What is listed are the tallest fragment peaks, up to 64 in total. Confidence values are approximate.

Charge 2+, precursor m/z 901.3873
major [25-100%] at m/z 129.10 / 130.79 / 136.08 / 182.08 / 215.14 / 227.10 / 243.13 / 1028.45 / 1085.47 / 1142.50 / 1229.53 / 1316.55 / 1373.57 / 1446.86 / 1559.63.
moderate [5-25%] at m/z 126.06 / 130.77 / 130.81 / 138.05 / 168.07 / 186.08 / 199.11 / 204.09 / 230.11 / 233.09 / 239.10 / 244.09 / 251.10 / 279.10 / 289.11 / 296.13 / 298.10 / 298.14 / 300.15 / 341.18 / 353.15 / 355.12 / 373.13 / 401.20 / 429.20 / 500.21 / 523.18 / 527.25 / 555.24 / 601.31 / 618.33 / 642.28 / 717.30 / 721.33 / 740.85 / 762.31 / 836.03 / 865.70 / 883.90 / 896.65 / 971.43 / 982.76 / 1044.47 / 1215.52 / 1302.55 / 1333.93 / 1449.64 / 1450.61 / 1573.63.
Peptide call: LEGEGSSGGGGRGGGSFGGGY, 99%
Calculated mass: 1800.7663 Da
Precursor error: -3.5 ppm
Explained intensity: 62%
Bonds covered: 16 of 20
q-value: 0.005
Organism: Homo sapiens
Precursor neutral mass: 1800.760 Da
Order not shown by the fragments: L1-E2, G11-R12
Peak assignments: {"y1": 182.08, "y2": 239.10, "y3": 296.13, "y4": 353.15, "y5": 500.21, "y11": 971.43, "y12": 1028.45, "y13": 1085.47, "y14": 1142.50, "y15": 1229.53, "y16": 1316.55, "y17": 1373.57, "y19": 1559.63, "b2": 243.13, "b3": 300.15, "b4": 429.20, "b8": 717.30, "b12": 1044.47, "b15": 1215.52, "b16": 1302.55, "b17": 1449.64, "b6-H2O": 555.24, "b7-H2O": 642.28, "a2": 215.14, "a4": 401.20, "int GEG": 244.09, "int GSSG": 289.11, "int EGEG": 373.13, "immonium Y": 136.08}

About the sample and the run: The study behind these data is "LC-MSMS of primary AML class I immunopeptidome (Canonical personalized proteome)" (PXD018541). Species of origin: Homo sapiens. Recorded for this sample: material: leukemic blasts; clinical group: acute myeloid leukemia; extract: MHC class I peptides. Protease digestion: not performed. The experiment used Q Exactive HF as its mass spectrometer.